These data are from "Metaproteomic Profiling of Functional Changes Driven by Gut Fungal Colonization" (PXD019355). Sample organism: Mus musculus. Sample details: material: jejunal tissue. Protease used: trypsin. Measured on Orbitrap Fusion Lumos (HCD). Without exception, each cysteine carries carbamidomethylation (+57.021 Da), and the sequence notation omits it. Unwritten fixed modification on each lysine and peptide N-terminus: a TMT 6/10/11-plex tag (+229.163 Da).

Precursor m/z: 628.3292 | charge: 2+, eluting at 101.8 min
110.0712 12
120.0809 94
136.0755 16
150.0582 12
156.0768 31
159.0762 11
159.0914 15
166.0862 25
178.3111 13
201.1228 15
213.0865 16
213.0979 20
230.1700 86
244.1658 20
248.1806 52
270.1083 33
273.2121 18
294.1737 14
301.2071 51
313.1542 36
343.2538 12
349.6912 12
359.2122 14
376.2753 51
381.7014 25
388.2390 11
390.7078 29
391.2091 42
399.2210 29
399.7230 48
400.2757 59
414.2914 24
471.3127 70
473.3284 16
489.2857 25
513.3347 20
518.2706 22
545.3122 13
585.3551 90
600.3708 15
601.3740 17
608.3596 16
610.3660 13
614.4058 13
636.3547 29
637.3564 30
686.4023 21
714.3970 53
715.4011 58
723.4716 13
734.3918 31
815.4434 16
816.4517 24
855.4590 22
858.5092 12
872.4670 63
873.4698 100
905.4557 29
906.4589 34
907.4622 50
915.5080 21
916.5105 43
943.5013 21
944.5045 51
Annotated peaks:
ion	m/z
y1+ +F	166.09
y2+ +F	313.15
b1+ +A	301.21
b2+ +V	400.28
b3+ +A	471.31
b4+ +N	585.36
b5+ +E	714.40
b6+ +T	815.44
b7+ +G	872.47
b8+ +A	943.50
a1+	273.21
a5+	686.40
a8+	915.51
imm F	120.08
tag ion	230.17
Sequences that fit:
- AVANETGAFF | high
Molecular formula: C55[13C]4H87N12[15N]O17 | Intensity explained: 36% | Cleavages seen: 9 of 9 | Organism: Mus musculus | Peptide ends: one end was not made by the enzyme